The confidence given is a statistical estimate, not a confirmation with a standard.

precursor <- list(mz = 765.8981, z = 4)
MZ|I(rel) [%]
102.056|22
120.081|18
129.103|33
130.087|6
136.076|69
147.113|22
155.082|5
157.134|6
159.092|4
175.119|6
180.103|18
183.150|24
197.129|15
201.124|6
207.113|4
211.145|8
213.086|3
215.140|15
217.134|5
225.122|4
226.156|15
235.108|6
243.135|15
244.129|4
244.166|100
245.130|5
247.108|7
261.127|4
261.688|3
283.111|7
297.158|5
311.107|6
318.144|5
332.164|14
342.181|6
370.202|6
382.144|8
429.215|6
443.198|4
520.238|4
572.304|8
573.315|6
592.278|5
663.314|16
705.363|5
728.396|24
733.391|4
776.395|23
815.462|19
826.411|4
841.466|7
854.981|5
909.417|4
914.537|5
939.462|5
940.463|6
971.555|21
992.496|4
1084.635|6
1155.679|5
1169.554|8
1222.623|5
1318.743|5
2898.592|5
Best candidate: LPPFSYAYTELEAIM[+15.9949]YALGVGASIKDPK
ID confidence: 0.99
Other contenders: none
Theoretical neutral mass: 3059.5566 Da; Error: +2.2 ppm; Taxon: Homo sapiens; Neutral mass: 3059.563 Da
Assignments: {"102.06": "imm(E)", "120.08": "imm(F)", "129.10": "y1-H2O", "130.09": "y1-NH3", "136.08": "imm(Y)", "147.11": "y1", "180.10": "y3 2+", "183.15": "a2", "201.12": "int(SI)", "207.11": "int(FS-CO)", "211.15": "b2", "213.09": "int(DP)", "215.14": "int(EL-CO)", "217.13": "int(PF-CO)", "226.16": "y2-H2O", "235.11": "int(FS)", "243.14": "int(EL)", "244.13": "int(KD)", "244.17": "y2", "245.13": "int(PF)", "261.13": "int(IM[+15.9949])", "283.11": "int(M[+15.9949]Y-CO)", "311.11": "int(M[+15.9949]Y)", "332.16": "int(PFS)", "342.18": "int(PPF)", "382.14": "int(M[+15.9949]YA)", "429.22": "int(PPFS)", "592.28": "int(PPFSY)", "663.31": "int(PPFSYA)", "705.36": "b6", "733.39": "y14 2+", "776.40": "b7", "815.46": "y8", "914.54": "y9", "939.46": "b8", "940.46": "b8 13C", "971.56": "y10", "1084.64": "y11", "1155.68": "y12", "1169.55": "b10", "1318.74": "y13"}

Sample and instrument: Sample source (organism): Homo sapiens. Experimental condition: strain: primary human umbilical vein endothelial cells (HUVEC); material: cells; extract: nuclear protein fraction; treatment: untreated control; method: Q Exactive, data-dependent label-free. Protein cleavage by trypsin. Fragmentation was done with HCD.